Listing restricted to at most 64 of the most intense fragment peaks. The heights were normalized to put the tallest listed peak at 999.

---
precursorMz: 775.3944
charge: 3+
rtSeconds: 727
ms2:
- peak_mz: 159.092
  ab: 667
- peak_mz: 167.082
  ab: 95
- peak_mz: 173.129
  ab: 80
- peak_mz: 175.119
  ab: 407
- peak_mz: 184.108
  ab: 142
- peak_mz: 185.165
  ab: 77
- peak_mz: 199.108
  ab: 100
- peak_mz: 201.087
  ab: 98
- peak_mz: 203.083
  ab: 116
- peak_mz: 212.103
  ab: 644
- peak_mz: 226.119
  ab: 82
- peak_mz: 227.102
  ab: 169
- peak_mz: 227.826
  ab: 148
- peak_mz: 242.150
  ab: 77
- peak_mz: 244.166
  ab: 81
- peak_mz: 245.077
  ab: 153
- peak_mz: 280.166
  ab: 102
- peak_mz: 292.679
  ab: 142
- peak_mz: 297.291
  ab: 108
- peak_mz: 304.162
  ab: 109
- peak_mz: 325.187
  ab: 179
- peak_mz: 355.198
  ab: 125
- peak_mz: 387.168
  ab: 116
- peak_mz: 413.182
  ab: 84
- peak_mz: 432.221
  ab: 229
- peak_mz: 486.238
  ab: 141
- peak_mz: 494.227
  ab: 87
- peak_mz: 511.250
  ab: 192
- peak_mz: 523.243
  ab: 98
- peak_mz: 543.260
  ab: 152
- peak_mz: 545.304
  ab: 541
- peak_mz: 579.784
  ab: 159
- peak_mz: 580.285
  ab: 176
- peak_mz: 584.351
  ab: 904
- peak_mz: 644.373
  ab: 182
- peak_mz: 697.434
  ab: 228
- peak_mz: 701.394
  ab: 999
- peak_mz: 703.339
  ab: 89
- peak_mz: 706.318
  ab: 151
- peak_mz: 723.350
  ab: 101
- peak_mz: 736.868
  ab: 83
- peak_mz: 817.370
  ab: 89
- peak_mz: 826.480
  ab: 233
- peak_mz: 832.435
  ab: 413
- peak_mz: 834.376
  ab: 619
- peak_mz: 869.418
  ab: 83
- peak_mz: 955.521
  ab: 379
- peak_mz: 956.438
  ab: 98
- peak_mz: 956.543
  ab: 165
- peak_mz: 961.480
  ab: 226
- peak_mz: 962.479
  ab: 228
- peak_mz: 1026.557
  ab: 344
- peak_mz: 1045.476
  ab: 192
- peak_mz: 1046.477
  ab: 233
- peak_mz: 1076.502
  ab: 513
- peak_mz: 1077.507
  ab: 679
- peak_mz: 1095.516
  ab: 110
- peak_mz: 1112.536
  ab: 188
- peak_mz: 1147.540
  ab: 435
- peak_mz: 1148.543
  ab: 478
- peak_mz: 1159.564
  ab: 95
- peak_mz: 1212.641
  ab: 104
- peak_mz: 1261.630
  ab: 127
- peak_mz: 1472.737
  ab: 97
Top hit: QGWKIEGSPEWAEELPQLAR
Estimated probability: 0.90
Modified residues: none; Chemical formula: C105H158N28O32; Matched intensity: 27%; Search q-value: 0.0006; Precursor neutral mass: 2323.161 Da
Interpreted peaks: 159.092 = W immonium | 175.119 = y1 | 292.679 = y5++ | 387.168 = internal EWA | 413.182 = internal PEW | 584.351 = y5 | 697.434 = y6 | 826.480 = y7 | 869.418 = b8-NH3 | 955.521 = y8 | 1026.557 = y9 | 1095.516 = b10-NH3 | 1112.536 = b10 | 1212.641 = y10

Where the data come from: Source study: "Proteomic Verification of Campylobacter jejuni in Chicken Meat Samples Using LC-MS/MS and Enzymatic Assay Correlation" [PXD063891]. Experimental condition: material: bacterial colonies isolated from retail chicken meat; medium: selective agar, microaerobic, 37 °C; extract: whole-cell lysate, in-gel trypsin digest. Protease: trypsin. Instrument used: Orbitrap Exploris 240.